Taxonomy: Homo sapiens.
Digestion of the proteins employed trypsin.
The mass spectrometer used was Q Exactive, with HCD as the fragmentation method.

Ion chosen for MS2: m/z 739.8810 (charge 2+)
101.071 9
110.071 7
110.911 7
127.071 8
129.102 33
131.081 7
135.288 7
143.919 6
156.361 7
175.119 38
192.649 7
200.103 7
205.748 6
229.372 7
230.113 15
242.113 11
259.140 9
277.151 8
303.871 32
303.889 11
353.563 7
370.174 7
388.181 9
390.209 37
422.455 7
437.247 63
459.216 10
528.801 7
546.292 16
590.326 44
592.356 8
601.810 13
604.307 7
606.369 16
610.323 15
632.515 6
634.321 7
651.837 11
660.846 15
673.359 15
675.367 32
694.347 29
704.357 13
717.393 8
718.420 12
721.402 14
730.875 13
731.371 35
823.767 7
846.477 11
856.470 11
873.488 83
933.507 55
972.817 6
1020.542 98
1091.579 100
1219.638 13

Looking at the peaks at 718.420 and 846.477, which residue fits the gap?
For a gap of 128.057, the match is glutamine (Q), with residue mass 128.059.

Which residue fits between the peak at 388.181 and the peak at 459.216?
Difference 71.035, in line with alanine (A) (residue mass 71.037).

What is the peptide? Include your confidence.
ASTQASSQKSLSQR
Confidence: 99%

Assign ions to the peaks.
101.07 (Q immonium) | 131.08 (a2) | 175.12 (y1) | 200.10 (QA internal) | 230.11 (TQ internal) | 242.11 (b3-H2O) | 370.17 (b4-H2O) | 388.18 (b4) | 390.21 (y3) | 459.22 (b5) | 546.29 (y10 2+) | 590.33 (y5) | 601.81 (y11-NH3 2+) | 610.32 (y11 2+) | 651.84 (y12-H2O 2+) | 660.85 (y12 2+) | 704.36 (y13 2+) | 718.42 (y6) | 730.88 (prec-H2O 2+) | 731.37 (prec-NH3 2+) | 846.48 (y7) | 933.51 (y8) | 1020.54 (y9) | 1091.58 (y10) | 1219.64 (y11)